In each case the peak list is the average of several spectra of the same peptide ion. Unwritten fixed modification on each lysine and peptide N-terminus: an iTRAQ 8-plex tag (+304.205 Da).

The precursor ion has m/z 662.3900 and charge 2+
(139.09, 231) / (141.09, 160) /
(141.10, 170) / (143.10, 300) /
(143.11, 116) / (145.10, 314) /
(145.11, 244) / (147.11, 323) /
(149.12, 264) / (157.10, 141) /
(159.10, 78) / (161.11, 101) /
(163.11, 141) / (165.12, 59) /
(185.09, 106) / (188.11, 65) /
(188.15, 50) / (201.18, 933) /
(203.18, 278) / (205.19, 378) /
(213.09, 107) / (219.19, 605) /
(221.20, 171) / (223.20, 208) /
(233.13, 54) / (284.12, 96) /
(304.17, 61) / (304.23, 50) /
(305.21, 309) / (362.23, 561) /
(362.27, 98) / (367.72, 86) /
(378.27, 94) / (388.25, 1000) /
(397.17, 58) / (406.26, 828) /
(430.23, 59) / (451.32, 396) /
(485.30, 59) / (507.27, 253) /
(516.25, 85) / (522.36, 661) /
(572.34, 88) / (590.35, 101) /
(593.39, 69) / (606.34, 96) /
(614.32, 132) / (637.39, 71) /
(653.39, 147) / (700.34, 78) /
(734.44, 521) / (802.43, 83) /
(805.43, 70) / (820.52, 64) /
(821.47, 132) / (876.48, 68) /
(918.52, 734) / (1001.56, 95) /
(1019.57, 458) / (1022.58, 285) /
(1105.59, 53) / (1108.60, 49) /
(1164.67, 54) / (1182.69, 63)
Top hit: TPSPDAK - 99%
Mods: only the fixed ones; Theoretical neutral mass: 1322.7655 Da; Matched intensity: 32%; Backbone bonds with an ion: 6 of 6; Organism: Escherichia coli; Order not shown by the fragments: none
Ions assigned:
284.12: internal PDA
305.21: tag ion
367.72: y(4)^2
378.27: a(1)
397.17: internal PSPD
406.26: b(1)
451.32: y(1)
485.30: b(2)-H2O
522.36: y(2)
572.34: b(3)-H2O
590.35: b(3)
637.39: y(3)
653.39: prec-H2O^2
734.44: y(4)
802.43: b(5)
821.47: y(5)
918.52: y(6)

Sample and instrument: Taxonomy: Escherichia coli. Note that fragmentation was by HCD.